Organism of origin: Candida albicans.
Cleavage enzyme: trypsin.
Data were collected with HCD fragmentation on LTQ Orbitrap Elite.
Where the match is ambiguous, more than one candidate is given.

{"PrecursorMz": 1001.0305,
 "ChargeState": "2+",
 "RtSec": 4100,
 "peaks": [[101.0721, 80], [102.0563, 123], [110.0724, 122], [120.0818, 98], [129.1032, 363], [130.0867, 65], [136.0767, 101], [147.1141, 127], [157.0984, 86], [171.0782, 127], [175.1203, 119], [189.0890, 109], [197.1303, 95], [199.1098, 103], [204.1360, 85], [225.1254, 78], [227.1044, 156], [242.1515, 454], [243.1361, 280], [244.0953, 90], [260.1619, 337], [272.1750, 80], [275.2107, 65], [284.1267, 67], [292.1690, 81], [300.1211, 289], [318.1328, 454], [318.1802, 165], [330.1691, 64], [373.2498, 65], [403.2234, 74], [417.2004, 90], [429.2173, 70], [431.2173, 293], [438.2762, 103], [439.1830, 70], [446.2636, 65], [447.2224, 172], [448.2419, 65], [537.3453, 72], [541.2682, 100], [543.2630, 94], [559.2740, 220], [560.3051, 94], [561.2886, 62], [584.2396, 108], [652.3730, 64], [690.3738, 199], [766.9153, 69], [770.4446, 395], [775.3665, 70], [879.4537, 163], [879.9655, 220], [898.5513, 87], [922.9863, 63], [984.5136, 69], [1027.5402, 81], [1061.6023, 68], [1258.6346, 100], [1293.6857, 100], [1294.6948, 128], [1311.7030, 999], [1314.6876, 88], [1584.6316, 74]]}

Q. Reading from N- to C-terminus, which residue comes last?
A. Lysine [K].

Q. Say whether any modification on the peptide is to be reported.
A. No modifications to list.

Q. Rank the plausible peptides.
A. GVSPENQDLYKPIIENGK
Confidence: 90%

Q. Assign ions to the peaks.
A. [(101.0721, "Q immonium"), (102.0563, "E immonium"), (129.1032, "a2"), (130.0867, "y1-NH3"), (136.0767, "Y immonium"), (147.1141, "y1"), (157.0984, "b2"), (204.1360, "y2"), (318.1802, "y3"), (429.2173, "y4-H2O"), (447.2224, "y4"), (560.3051, "y5"), (584.2396, "int. PENQD"), (770.4446, "y7"), (879.4537, "y15++"), (898.5513, "y8"), (922.9863, "y16++"), (1061.6023, "y9")]

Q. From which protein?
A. Uncharacterized protein (CAALFM_CR00690CA, A0A1D8PRS1), residues 21 to 38.